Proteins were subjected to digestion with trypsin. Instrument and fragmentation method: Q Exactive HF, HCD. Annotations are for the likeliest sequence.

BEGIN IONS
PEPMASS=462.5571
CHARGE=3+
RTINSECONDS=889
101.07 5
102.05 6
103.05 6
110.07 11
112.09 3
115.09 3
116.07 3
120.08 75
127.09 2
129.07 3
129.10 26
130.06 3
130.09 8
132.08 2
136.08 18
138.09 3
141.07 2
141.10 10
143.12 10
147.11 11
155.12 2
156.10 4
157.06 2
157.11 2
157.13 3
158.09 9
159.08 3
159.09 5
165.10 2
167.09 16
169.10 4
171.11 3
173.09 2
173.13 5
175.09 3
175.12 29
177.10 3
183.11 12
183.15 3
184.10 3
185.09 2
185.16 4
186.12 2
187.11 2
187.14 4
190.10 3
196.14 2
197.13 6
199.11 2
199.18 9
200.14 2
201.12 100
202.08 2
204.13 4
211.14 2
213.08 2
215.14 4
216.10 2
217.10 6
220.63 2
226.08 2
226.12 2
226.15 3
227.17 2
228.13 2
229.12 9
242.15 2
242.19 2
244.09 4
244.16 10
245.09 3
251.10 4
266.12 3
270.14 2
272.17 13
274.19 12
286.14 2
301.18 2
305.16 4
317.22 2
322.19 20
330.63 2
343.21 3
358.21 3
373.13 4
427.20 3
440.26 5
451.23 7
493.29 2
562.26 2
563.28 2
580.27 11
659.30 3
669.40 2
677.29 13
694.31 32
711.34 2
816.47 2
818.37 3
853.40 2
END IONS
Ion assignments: imm H 110.07; imm F 120.08; y1-H2O 129.10; y1-NH3 130.09; y1 147.11; imm W 159.09; y2-H2O 226.15; y2 244.16; b2-NH3 245.09; y3 358.21; y6^2 427.20; y6 853.40
Sequences that fit:
1) FNSLAH[+57.0215]WDNPK, 70%